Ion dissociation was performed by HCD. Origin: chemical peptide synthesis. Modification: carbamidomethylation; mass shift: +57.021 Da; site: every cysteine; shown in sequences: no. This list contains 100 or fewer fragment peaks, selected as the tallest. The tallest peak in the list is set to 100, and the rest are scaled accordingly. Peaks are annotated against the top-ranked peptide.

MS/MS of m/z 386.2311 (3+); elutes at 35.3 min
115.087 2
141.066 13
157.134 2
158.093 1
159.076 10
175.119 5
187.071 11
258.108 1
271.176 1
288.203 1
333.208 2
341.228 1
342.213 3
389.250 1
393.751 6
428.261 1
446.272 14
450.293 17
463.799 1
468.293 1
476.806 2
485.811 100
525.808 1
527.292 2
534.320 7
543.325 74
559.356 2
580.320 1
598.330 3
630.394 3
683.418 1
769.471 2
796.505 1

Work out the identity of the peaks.
* 158.093 = y1-NH3
* 159.076 = a2
* 175.119 = y1
* 187.071 = b2
* 258.108 = b3
* 271.176 = y2-NH3
* 288.203 = y2
* 341.228 = internal-ALR
* 389.250 = y3
* 393.751 = y7^2+
* 428.261 = y4-H2O
* 446.272 = y4
* 450.293 = y8^2+
* 476.806 = y9-H2O^2+
* 485.811 = y9^2+
* 527.292 = b5
* 534.320 = y10-H2O^2+
* 543.325 = y10^2+
* 559.356 = y5
* 580.320 = b6-H2O
* 598.330 = b6
* 630.394 = y6
* 769.471 = y7-NH3

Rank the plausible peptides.
ADALRALGTLR
Estimated probability: 0.99
Alternatives: n/a

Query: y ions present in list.
y1, y2, y3, y4, y5, y6, y7, y8, y9 and y10.

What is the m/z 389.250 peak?
Assignment for m/z 389.250: y3, i.e. the last 3 residues (TLR), charge 1+.

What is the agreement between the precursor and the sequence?
The theoretical m/z is 386.2314, which gives an error of -0.8 ppm.